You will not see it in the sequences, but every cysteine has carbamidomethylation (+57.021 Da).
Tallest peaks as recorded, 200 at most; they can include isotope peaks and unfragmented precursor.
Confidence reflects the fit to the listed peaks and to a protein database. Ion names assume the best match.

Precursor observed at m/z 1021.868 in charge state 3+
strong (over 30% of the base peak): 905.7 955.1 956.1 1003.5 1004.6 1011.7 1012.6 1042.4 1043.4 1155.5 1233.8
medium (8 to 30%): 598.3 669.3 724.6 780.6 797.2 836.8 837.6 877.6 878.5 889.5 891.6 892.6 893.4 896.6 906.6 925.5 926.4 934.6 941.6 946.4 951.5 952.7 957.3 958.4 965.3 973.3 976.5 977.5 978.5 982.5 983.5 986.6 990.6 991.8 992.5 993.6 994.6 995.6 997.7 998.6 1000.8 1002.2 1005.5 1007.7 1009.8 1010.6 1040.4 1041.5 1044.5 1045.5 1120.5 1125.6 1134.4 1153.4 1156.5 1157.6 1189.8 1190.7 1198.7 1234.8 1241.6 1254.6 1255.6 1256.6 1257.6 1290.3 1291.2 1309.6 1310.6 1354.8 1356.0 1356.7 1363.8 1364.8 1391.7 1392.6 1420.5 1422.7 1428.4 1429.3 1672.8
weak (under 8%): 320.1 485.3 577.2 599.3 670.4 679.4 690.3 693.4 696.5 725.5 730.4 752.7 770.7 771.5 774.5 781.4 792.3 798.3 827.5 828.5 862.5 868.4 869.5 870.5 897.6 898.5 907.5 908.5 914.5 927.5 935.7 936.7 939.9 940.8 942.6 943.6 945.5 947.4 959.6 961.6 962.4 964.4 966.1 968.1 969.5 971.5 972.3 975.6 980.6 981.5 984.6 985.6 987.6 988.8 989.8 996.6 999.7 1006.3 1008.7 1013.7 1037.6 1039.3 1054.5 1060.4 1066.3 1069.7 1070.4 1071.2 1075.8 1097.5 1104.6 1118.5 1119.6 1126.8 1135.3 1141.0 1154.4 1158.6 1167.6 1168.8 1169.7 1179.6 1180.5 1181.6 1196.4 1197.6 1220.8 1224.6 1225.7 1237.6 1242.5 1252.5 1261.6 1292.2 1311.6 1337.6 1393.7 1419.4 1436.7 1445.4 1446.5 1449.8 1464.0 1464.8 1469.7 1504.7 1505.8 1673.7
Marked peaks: 320.1 b3-H2O+; 598.3 b5+; 669.3 b6+; 670.4 b6+ 13C; 780.6 b14++; 836.8 b15++; 905.7 b16++; 925.5 b8+ or y17-H2O++; 934.6 y17++; 955.1 b17++; 1011.7 b18++; 1040.4 b9+; 1041.5 b9+ 13C; 1042.4 y10+; 1043.4 y10+ 13C; 1155.5 y11+; 1156.5 y11+ 13C; 1196.4 b11+; 1233.8 y23++; 1237.6 y12-NH3+; 1254.6 y12+; 1290.3 y24++; 1309.6 b12+; 1310.6 b12+ 13C; 1363.8 y25++; 1391.7 y13+; 1392.6 y13+ 13C; 1428.4 y26++; 1504.7 y14+; 1672.8 b15+; 1673.7 b15+ 13C
Sequence: HAEFLAQQDGVIHLLHVLPGSASMSLHR
How sure: 0.75
Alternatives: HAEFLAQQDGVIHLLHVLPGAASM[+15.9949]SLHR - 0.25

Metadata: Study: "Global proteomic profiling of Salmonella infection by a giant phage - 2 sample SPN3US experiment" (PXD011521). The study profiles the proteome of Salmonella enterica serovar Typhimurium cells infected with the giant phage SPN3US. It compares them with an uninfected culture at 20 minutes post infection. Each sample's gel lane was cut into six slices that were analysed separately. The protease here was trypsin. Data acquired on LTQ Orbitrap Velos. Fragment masses are of low resolution, good to about 0.5 m/z.